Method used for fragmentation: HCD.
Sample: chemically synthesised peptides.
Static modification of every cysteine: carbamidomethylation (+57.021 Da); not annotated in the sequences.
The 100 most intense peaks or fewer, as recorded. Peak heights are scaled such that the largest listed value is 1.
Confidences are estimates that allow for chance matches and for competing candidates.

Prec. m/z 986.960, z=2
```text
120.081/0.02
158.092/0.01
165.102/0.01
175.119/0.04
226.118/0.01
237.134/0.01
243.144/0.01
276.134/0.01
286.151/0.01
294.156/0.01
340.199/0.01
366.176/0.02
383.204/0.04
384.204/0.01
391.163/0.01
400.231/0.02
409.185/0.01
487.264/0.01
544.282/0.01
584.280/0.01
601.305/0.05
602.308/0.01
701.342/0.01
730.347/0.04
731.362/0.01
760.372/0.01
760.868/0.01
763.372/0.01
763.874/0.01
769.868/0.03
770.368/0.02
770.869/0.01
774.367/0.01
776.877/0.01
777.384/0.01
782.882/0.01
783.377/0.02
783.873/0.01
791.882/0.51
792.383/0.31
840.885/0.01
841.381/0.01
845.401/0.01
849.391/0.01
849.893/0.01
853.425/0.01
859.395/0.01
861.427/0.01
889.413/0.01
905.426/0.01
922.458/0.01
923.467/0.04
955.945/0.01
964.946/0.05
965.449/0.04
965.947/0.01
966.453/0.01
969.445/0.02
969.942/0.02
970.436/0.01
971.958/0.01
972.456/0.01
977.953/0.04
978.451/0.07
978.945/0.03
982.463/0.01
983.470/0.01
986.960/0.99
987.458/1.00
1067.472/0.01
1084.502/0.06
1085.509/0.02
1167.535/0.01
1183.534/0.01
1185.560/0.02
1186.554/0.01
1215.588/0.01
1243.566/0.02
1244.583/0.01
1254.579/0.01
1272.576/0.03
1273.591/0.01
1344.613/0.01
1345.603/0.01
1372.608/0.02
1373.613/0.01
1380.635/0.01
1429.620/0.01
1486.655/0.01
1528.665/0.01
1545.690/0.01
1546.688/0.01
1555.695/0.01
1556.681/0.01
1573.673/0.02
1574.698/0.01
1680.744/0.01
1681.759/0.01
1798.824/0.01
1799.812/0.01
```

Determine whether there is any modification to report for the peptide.
No.

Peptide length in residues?
Residues: 18.

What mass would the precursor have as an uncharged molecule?
1971.905 Da, which is the difference m/z − 1.00728 multiplied by 2.

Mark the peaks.
120.081 immonium F, 158.092 y1-17, 175.119 y1, 226.118 internal PQ, 276.134 b2, 286.151 y2-17, 383.204 y3-17, 384.204 y3-17 isotope, 391.163 b3, 400.231 y3, 487.264 y4, 544.282 y5, 584.280 y6-17, 601.305 y6, 602.308 y6 isotope, 701.342 b6, 730.347 y7, 763.372 y14^2+, 763.874 y14^2+ isotope, 782.882 y15-18^2+, 783.377 y15-17^2+, 783.873 y15-17^2+ isotope, 791.882 y15^2+, 792.383 y15^2+ isotope, 840.885 y16-17^2+, 841.381 y16-17^2+ isotope, 849.391 y16^2+, 849.893 y16^2+ isotope, 859.395 y8, 889.413 b8, 969.445 b9-17, 977.953 precursor-18^2+, 978.451 precursor-17^2+, 978.945 precursor-17^2+ isotope, 986.960 precursor^2+, 987.458 precursor^2+ isotope, 1067.472 y10-17, 1084.502 y10, 1085.509 y10 isotope, 1167.535 y11-18, 1185.560 y11, 1186.554 y11 isotope, 1243.566 b11, 1254.579 y12-18, 1272.576 y12, 1344.613 a12, 1372.608 b12, 1373.613 b12 isotope, 1429.620 b13, 1486.655 b14, 1545.690 a15, 1546.688 a15 isotope, 1555.695 b15-18, 1556.681 b15-17, 1573.673 b15, 1680.744 y16-17, 1681.759 y16-17 isotope, 1798.824 b17

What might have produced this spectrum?
FQDGPRSTPQEEGGSPQR, probability 99%

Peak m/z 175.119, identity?
At m/z 175.119: y1, corresponding to the last residue (R), charge 1+.

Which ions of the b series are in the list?
b2, b3, b6, b8, b11, b12, b13, b14, b15 and b17.

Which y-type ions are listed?
y1, y3, y4, y5, y6, y7, y8, y10, y11, y12, y14, y15 and y16.